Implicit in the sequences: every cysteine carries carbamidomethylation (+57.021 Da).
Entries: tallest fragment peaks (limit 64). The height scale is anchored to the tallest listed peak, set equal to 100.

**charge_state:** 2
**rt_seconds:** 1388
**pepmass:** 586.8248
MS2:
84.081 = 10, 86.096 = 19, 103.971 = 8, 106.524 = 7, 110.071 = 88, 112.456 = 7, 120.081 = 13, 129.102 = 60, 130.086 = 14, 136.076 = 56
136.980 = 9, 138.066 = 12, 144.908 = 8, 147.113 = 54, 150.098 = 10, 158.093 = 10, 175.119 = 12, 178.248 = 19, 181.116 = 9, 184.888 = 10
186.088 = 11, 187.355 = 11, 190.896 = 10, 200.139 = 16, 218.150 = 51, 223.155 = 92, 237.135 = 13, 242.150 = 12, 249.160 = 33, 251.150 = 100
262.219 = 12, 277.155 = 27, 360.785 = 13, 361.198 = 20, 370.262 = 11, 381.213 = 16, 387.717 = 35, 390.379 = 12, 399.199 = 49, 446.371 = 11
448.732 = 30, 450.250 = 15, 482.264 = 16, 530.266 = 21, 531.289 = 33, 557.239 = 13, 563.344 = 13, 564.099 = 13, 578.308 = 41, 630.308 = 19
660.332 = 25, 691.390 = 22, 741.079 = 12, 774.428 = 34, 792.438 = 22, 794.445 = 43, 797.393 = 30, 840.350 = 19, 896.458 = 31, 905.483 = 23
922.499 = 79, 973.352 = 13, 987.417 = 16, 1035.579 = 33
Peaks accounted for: 147.113 = y1 +K, 218.150 = y2 +A, 381.213 = y3 +Y, 482.264 = y4 +T, 794.445 = y7 +AQI, 922.499 = y8 +Q, 1035.579 = y9 +L, 251.150 = b2 +HL, 450.250 = b4 +QA, 578.308 = b5 +Q, 691.390 = b6 +I, 792.438 = b7 +T, 129.102 = y1-H2O, 130.086 = y1-NH3, 200.139 = y2-H2O, 905.483 = y8-NH3, 361.198 = b3-H2O, 774.428 = b7-H2O, 387.717 = b7-H2O++, 223.155 = a2, 242.150 = int(LQ), 84.081 = K-NH3 immonium, 86.096 = L/I immonium, 110.071 = H immonium, 136.076 = Y immonium
Proposed sequence: HLQAQITYAK - very strong
Mass error: +0.1 ppm
Matched intensity: 60%
Cleavages seen: 9 of 9
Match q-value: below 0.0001
Order not shown by the fragments: none
Probable second peptide in the scan: LYVHEGEAVR [z=2] - 175.119 = y1, 277.155 = b2, 531.289 = y5, 660.332 = y6, 797.393 = y7, 896.458 = y8

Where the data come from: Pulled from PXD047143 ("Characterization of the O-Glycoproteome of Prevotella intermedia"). The origin of the sample is Prevotella intermedia ATCC 25611 = DSM 20706. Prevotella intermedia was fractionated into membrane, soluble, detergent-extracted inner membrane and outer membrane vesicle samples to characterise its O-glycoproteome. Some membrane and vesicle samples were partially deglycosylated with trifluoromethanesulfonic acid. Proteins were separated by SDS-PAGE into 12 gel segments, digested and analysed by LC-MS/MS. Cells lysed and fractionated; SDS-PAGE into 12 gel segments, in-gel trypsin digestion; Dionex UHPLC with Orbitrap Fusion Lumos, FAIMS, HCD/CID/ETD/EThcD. The sample: strain: ATCC 25611. Protease: trypsin. Instrument of acquisition: Orbitrap Fusion Lumos.